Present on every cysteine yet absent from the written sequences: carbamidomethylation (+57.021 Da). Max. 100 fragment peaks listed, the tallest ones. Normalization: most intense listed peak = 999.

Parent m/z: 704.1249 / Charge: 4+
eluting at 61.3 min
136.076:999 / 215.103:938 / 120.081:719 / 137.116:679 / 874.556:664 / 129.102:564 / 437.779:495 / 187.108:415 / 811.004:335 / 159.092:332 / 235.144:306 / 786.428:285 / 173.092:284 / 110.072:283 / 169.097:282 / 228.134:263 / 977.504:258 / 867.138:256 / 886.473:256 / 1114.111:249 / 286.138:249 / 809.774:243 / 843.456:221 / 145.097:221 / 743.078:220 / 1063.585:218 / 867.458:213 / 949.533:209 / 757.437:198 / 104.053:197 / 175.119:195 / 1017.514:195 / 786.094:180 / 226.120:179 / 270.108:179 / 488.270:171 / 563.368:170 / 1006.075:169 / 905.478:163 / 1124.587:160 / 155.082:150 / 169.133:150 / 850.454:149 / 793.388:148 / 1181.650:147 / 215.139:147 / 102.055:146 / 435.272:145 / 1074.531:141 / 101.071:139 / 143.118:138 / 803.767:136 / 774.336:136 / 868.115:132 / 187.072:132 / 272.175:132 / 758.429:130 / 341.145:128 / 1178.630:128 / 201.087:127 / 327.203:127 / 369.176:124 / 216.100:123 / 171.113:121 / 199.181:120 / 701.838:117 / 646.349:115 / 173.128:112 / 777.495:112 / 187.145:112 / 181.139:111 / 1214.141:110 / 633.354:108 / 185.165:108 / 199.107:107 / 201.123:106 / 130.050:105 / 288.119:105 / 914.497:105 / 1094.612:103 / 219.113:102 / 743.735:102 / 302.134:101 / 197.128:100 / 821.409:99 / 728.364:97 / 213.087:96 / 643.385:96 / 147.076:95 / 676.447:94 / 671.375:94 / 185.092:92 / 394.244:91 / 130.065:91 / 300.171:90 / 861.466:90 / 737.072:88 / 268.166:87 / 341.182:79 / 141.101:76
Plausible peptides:
- VDATAETDLAKRFDVSGYPTLKIFR	99%
Mods: none
Calculated mass: 2812.4759 Da
Precursor error: -1.9 ppm
Share of listed intensity explained: 52%
Source protein: Protein disulfide-isomerase A4 (PDIA4, P13667)
Residues: 235-259
Species: Homo sapiens
Observed mass: 2812.470 Da
Labelled peaks: y1 at 175.12 | y3 at 435.27 | y4 at 563.37 | y5 at 676.45 | y6 at 777.50 | y7 at 874.56 | y7^2 at 437.78 | y10 at 1181.65 | y16^2 at 949.53 | y16^3 at 633.35 | y17^2 at 1006.08 | y18^2 at 1063.59 | y19^2 at 1114.11 | y19^3 at 743.08 | y20^2 at 1178.63 | y20^3 at 786.09 | y21^2 at 1214.14 | y21^3 at 809.77 | y22^3 at 843.46 | y23^3 at 867.14 | y24^3 at 905.48 | b2 at 215.10 | b3 at 286.14 | b4-H2O at 369.18 | a2 at 187.11 | int(AT-CO) at 145.10 | int(AT-H2O) at 155.08 | int(PT-CO) at 171.11 | int(AT) at 173.09 | int(DA) at 187.07 | int(TL-CO) at 187.15 | int(TL-H2O) at 197.13 | int(PT) at 199.11 | int(AE) at 201.09 | int(TL) at 215.14 | int(DAT-H2O) at 270.11 | int(DAT) at 288.12 | int(TAE) at 302.13 | imm. E at 102.06 | imm. F at 120.08 | imm. Y at 136.08 | y20^3 isotope at 786.43

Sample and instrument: The sample was sourced from Homo sapiens. Experimental condition: strain: MCF-7; material: cell lysate; method: SILAC, Q Exactive; silac pair: MCF-7 vs MCF-7 control. The protease used was trypsin. Fragmentation used: HCD.